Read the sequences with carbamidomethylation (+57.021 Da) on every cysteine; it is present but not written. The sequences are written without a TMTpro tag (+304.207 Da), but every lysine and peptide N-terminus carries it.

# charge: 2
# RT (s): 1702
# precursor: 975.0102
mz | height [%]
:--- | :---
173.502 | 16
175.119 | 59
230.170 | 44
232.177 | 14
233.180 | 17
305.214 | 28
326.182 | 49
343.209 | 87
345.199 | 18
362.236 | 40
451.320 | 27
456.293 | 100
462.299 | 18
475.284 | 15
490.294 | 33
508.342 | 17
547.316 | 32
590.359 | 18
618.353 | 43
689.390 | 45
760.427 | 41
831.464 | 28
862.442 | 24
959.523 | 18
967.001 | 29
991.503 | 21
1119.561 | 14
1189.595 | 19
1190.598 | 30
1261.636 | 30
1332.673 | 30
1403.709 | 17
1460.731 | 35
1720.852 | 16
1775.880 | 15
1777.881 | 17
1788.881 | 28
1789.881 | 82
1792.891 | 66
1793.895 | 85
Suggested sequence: GQGAAAAQQGGYEIPAR
Confidence: confident
Modified residues: only the fixed ones; Elemental formula: C77[13C]7H134N24[15N]2O27; Theoretical neutral mass: 1948.0087 Da; Error: -1.5 ppm; Cleavages seen: 12 of 16; Taxon: Rattus norvegicus; Neutral mass: 1948.006 Da; Stretches of unproven order: G10-E13, P15-A16
Ion assignments: 456.293 (y4) | 343.209 (y3) | 175.119 (y1) | 326.182 (y3-NH3) | 689.390 (b5) | 618.353 (b4) | 760.427 (b6) | 362.236 (b1) | 490.294 (b2) | 547.316 (b3) | 831.464 (b7) | 305.214 (intact tag) | 862.442 (y8) | 1189.595 (y11) | 590.359 (a4) | 462.299 (a2) | 959.523 (b8)

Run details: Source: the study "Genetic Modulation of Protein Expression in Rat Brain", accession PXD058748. Sample: Rattus norvegicus. The sample: material: whole brain. Proteolysis was carried out with trypsin. The measurements used Orbitrap Fusion as the mass spectrometer and HCD for fragmentation.